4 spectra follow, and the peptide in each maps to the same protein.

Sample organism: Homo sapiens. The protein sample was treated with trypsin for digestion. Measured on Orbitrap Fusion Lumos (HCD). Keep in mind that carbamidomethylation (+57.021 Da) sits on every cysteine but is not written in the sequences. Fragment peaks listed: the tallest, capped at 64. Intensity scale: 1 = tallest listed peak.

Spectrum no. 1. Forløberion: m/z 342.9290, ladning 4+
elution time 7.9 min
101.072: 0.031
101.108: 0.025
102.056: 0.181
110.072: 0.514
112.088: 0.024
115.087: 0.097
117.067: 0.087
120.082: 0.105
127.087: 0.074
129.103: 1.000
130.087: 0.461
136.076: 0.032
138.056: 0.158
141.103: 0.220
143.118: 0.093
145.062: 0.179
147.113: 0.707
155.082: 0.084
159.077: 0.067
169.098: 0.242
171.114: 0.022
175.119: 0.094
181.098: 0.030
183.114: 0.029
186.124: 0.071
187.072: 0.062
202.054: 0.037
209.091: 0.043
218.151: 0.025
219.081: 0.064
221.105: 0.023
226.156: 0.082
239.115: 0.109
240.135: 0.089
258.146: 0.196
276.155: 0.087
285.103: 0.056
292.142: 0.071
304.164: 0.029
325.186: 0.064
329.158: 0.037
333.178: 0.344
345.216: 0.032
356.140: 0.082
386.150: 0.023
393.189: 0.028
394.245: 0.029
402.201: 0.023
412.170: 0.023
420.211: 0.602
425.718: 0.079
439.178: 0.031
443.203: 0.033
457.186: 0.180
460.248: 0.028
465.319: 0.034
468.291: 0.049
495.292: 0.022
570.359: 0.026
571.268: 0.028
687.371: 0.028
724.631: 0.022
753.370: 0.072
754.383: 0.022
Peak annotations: 101.108 [immonium K] | 102.056 [immonium E] | 110.072 [immonium H] | 117.067 [internal-SG-CO] | 129.103 [y1-H2O+] | 130.087 [y1-NH3+] | 141.103 [internal-PA-CO] | 143.118 [internal-AV-CO] | 145.062 [internal-SG] | 147.113 [y1+] | 155.082 [b2-CH4SO+] | 159.077 [internal-GE-CO] | 169.098 [internal-PA] | 171.114 [internal-AV] | 187.072 [internal-GE] | 219.081 [b2+] | 221.105 [internal-HT-H2O] | 226.156 [internal-PK] | 239.115 [internal-HT] | 258.146 [y2-H2O+] | 276.155 [y2+] | 285.103 [internal-M(+15.99)H] | 292.142 [b3-CH4SO+] | 333.178 [y3+] | 356.140 [b3+] | 386.150 [internal-M(+15.99)HT] | 393.189 [b4-CH4SO+] | 394.245 [internal-PKPA] | 402.201 [y4-H2O+] | 420.211 [y4+] | 425.718 [b8++] | 439.178 [b4-H2O+] | 457.186 [b4+] | 687.371 [y7+]
Ranking:
  AM(+15.99)HTPKPAVSGEK	99%

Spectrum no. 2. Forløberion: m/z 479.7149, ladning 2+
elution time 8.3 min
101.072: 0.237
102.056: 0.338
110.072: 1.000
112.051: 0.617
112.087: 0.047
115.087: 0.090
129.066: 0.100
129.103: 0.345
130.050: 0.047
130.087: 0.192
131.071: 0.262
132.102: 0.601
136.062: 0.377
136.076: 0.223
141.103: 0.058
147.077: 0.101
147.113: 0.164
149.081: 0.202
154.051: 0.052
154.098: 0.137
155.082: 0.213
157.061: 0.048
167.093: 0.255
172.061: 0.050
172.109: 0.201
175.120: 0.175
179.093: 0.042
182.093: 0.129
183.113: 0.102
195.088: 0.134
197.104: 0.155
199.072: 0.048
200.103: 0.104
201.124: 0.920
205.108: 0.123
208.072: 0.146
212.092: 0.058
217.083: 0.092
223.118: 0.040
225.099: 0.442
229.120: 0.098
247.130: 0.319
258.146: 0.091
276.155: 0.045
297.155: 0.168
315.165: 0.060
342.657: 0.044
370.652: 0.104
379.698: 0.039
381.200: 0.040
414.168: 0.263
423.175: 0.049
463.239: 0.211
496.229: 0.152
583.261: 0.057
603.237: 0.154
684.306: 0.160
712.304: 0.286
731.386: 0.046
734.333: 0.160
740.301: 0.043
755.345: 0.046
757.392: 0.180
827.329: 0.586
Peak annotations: 102.056 [immonium E] | 110.072 [immonium H] | 112.087 [immonium R-NH3] | 132.102 [y1+] | 197.104 [a2+] | 225.099 [b2+] | 229.120 [y2-H2O+] | 247.130 [y2+] | 381.200 [b3+] | 414.168 [b7++] | 496.229 [b4+] | 583.261 [b5+] | 684.306 [a6+] | 712.304 [b6+] | 734.333 [y6+] | 827.329 [b7+]
Ranking:
  SHRDSEDI	99%

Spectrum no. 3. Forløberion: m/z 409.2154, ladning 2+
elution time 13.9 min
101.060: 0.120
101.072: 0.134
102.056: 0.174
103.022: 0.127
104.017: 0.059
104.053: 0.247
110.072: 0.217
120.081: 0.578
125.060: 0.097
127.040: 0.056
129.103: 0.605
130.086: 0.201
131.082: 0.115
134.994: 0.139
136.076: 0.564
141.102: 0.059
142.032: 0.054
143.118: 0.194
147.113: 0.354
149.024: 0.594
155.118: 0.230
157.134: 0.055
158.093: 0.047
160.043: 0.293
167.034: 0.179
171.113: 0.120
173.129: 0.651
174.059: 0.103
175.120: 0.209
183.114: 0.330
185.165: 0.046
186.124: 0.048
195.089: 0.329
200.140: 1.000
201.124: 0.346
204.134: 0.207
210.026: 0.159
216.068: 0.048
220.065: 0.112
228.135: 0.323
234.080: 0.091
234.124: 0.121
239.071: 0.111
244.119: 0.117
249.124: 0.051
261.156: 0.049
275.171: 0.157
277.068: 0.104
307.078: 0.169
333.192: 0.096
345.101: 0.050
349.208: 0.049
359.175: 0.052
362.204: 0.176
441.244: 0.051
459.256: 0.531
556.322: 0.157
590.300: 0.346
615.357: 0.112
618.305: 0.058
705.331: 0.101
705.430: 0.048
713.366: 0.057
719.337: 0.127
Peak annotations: 104.053 [immonium M] | 129.103 [y1-H2O+] | 130.086 [y1-NH3+] | 147.113 [y1+] | 186.124 [y2-H2O+] | 200.140 [a2+] | 204.134 [y2+] | 228.135 [b2+] | 275.171 [y3+] | 359.175 [b3+] | 362.204 [y4+] | 441.244 [y5-H2O+] | 459.256 [y5+] | 590.300 [y6+]
Ranking:
  NLMPSAGK	99%

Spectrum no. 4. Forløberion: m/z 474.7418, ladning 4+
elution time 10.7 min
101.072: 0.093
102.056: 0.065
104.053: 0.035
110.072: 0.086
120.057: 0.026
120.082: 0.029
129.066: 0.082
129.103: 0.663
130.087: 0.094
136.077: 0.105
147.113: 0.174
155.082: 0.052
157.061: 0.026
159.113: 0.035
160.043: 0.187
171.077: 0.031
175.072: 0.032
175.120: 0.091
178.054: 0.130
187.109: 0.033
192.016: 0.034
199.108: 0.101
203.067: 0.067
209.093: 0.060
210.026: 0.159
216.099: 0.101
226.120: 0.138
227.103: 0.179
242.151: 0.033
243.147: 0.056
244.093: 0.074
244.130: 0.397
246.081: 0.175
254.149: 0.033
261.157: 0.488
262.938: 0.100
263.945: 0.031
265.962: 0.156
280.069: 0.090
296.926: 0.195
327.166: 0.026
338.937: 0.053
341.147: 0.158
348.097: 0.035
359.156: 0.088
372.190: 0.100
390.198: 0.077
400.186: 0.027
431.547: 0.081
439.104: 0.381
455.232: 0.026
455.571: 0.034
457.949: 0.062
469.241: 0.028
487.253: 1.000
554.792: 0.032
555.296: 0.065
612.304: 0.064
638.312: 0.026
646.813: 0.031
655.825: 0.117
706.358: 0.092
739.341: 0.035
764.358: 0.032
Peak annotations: 101.072 [immonium Q] | 102.056 [immonium E] | 110.072 [immonium H] | 129.103 [y1-H2O+] | 130.087 [y1-NH3+] | 147.113 [y1+] | 216.099 [b2+] | 243.147 [y2-H2O+] | 244.130 [y4++] | 261.157 [y2+] | 327.166 [b3-NH3+] | 341.147 [internal-PEN] | 372.190 [y3-H2O+] | 390.198 [y3+] | 469.241 [y4-H2O+] | 487.253 [y4+] | 554.792 [b9++] | 612.304 [b10++] | 646.813 [b11-H2O++] | 655.825 [b11++] | 739.341 [b6+]
Ranking:
  TNKEEHKLQDSVPENK	99%

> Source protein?
Proliferation marker protein Ki-67 (MKI67, P46013).